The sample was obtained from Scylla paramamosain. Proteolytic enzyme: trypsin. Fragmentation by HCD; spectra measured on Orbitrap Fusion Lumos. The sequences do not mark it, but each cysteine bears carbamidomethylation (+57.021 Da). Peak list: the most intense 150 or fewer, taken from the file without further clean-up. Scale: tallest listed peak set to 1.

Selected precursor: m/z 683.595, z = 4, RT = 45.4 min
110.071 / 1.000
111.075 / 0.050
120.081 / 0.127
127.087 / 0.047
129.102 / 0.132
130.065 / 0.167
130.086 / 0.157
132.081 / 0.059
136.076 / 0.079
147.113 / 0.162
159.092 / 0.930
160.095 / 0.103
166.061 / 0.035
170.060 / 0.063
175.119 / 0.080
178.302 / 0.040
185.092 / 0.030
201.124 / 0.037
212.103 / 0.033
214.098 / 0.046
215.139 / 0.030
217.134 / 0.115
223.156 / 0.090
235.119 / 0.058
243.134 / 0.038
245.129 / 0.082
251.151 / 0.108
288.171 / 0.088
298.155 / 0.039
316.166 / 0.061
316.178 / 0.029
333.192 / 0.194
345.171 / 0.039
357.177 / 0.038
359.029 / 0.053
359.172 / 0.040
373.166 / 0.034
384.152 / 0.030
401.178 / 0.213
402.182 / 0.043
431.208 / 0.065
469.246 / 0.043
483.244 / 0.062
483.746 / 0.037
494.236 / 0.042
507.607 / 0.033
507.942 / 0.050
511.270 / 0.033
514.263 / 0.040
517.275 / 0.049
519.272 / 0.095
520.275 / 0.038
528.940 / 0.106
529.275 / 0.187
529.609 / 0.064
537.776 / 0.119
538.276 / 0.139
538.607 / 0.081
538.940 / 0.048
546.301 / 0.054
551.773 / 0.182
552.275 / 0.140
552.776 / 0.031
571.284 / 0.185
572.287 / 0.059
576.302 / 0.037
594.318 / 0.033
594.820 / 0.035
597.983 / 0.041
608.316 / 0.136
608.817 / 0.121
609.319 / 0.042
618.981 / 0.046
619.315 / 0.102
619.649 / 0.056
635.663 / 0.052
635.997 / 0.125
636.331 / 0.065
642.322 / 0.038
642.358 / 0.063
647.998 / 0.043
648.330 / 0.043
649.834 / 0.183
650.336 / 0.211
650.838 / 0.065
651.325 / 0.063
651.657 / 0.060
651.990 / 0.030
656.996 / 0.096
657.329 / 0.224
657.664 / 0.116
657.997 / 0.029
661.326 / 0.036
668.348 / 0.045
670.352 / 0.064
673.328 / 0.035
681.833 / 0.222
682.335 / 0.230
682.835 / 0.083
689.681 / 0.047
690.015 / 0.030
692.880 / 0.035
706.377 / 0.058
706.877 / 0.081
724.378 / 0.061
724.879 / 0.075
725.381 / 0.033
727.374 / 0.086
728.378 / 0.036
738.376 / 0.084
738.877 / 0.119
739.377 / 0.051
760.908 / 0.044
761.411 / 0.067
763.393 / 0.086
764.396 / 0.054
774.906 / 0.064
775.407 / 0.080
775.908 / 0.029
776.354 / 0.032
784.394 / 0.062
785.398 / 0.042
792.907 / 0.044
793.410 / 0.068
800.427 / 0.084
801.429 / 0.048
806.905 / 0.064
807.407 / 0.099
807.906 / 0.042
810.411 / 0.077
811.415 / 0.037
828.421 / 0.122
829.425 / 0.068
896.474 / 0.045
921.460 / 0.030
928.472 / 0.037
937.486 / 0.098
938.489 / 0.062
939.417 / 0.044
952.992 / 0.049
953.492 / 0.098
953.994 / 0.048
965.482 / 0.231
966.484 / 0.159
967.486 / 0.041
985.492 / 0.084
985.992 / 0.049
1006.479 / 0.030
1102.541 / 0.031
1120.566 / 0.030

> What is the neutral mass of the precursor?
Evaluating 4 × (m/z − 1.00728) gives 2730.351 Da.

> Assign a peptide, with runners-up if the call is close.
REDIGVGTHHLM(+15.99)IHLENPFWWK (prob. 0.99)

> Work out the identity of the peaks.
| m/z | ion |
|---|---|
| 147.113 | y1 |
| 333.192 | y2 |
| 519.272 | y3 |
| 763.393 | y5 |
| 1006.479 | y7 |
| 401.178 | b3 |
| 514.263 | b4 |
| 571.284 | b5 |
| 670.352 | b6 |
| 727.374 | b7 |
| 828.421 | b8 |
| 965.482 | b9 |
| 483.244 | b9^2 |
| 1102.541 | b10 |
| 551.773 | b10^2 |
| 608.316 | b11^2 |
| 681.833 | b12^2 |
| 738.376 | b13^2 |
| 806.905 | b14^2 |
| 538.276 | b14^3 |
| 618.981 | b16^3 |
| 656.996 | b17^3 |
| 129.102 | y1-H2O |
| 130.086 | y1-NH3 |
| 316.166 | y2-NH3 |
| 648.330 | y4-H2O |
| 384.152 | b3-NH3 |
| 810.411 | b8-H2O |
| 642.358 | a6 |
| 800.427 | a8 |
| 937.486 | a9 |
| 212.103 | internal-NP |
| 215.139 | internal-LE-CO |
| 217.134 | internal-PF-CO |
| 223.156 | internal-HL-CO |
| 243.134 | internal-LE |
| 245.129 | internal-PF |
| 251.151 | internal-HL |
| 345.171 | internal-WW-CO |
| 357.177 | internal-LEN |
| 359.172 | internal-NPF |
| 373.166 | internal-WW |
| 431.208 | internal-PFW |
| 494.236 | internal-HLEN |
| 511.270 | internal-HLM(+15.99)I |
| 110.071 | H immonium |
| 120.081 | F immonium |
| 159.092 | W immonium |
| 111.075 | H immonium M+1 |
| 160.095 | W immonium M+1 |
| 402.182 | b3 M+1 |
| 483.746 | b9^2 M+1 |
| 520.275 | y3 M+1 |
| 538.607 | b14^3 M+1 |
| 538.940 | b14^3 M+2 |
| 552.275 | b10^2 M+1 |
| 552.776 | b10^2 M+2 |
| 572.287 | b5 M+1 |
| 608.817 | b11^2 M+1 |
| 609.319 | b11^2 M+2 |
| 657.329 | b17^3 M+1 |
| 657.664 | b17^3 M+2 |
| 657.997 | b17^3 M+3 |
| 682.335 | b12^2 M+1 |
| 682.835 | b12^2 M+2 |
| 728.378 | b7 M+1 |
| 738.877 | b13^2 M+1 |
| 739.377 | b13^2 M+2 |
| 764.396 | y5 M+1 |
| 801.429 | a8 M+1 |
| 807.407 | b14^2 M+1 |
| 807.906 | b14^2 M+2 |
| 811.415 | b8-H2O M+1 |
| 829.425 | b8 M+1 |
| 938.489 | a9 M+1 |
| 966.484 | b9 M+1 |
| 967.486 | b9 M+2 |